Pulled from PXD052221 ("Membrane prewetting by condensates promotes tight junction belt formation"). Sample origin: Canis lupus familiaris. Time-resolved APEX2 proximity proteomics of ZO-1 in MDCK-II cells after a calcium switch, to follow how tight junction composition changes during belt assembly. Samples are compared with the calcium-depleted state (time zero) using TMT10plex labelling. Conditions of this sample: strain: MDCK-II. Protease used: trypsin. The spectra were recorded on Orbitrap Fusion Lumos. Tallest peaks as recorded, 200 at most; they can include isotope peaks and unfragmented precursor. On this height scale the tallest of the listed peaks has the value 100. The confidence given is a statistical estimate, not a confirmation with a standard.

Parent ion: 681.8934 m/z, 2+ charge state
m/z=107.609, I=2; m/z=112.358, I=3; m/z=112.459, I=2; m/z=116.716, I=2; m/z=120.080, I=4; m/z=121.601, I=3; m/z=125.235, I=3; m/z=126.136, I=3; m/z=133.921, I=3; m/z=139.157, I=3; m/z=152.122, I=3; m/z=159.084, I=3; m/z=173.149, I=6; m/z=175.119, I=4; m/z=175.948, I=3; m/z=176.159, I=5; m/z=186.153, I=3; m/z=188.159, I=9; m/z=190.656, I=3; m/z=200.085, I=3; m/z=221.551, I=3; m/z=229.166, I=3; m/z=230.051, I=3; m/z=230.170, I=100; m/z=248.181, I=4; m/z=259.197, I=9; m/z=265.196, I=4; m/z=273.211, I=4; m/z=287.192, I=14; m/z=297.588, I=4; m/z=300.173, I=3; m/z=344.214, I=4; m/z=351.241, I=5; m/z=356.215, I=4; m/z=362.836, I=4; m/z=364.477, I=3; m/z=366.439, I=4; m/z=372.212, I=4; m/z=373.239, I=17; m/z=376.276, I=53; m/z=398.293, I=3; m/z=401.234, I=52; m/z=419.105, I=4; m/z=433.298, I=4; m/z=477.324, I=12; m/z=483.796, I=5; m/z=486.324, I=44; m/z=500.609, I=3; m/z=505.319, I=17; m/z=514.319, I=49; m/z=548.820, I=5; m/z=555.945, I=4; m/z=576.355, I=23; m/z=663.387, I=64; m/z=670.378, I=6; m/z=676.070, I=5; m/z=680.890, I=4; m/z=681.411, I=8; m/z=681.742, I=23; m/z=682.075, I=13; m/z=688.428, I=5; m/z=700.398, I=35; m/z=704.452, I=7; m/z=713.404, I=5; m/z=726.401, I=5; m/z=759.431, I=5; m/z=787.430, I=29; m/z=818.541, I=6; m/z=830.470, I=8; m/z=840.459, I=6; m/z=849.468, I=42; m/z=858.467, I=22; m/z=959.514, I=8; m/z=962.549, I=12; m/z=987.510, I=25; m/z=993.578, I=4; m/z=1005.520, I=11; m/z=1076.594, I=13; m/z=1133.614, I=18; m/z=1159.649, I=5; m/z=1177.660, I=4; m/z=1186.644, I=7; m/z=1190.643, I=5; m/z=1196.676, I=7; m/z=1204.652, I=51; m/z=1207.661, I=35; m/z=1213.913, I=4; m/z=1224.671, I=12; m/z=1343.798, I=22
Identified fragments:
376.276 → y_1 +K(+229.16)
505.319 → y_2 +E
576.355 → y_3 +A
663.387 → y_4 +S
849.468 → y_5 +W
962.549 → y_6 +L
1076.594 → y_7 +N
287.192 → b_1 +(+229.16)-G
401.234 → b_2 +N
514.319 → b_3 +L
700.398 → b_4 +W
787.430 → b_5 +S
858.467 → b_6 +A
987.510 → b_7 +E
840.459 → b_6-H2O
259.197 → a_1
373.239 → a_2
486.324 → a_3
759.431 → a_5
830.470 → a_6
959.514 → a_7
300.173 → internal LW
230.170 → intact tag
126.136 → reporter ion
First choice: (+229.16)-GNLWSAEK(+229.16)
Confidence in the match: near certain
Molecular formula: C56[13C]8H101N13[15N]2O17
Theoretical neutral mass: 1361.7709 Da
Precursor error: +1.0 ppm
Cleavages seen: 7 of 7
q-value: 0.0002